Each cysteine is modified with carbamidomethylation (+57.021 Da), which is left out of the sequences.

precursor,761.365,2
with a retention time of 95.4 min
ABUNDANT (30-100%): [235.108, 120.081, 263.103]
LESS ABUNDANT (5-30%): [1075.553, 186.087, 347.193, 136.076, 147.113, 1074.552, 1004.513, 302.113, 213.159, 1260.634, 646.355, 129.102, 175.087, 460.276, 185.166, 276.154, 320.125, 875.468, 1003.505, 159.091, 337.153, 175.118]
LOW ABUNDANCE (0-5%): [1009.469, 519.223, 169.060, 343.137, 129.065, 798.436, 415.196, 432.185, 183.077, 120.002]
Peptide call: DFGQAEIDWLAEK
Confidence: 99%
PTMs: none; Molecular formula: C69H100N16O23; Bond coverage: 9 of 12; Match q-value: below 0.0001; Protein: Adenylosuccinate lyase (purB, A0ACD4BAY7); Neutral mass: 1520.715 Da
Assigned peaks:
120.081,imm F
129.102,y1-H2O
147.113,y1
159.091,imm W
186.087,GQ internal
235.108,a2
263.103,b2
276.154,y2
302.113,b3-H2O
320.125,b3
347.193,y3
415.196,IDW internal
460.276,y4
519.223,b5
646.355,y5
1003.505,y8
1074.552,y9

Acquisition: Sampled organism(s): Microbacterium sp. The sample: strain: HG3. Proteins were proteolysed with trypsin. The instrument was Q Exactive HF.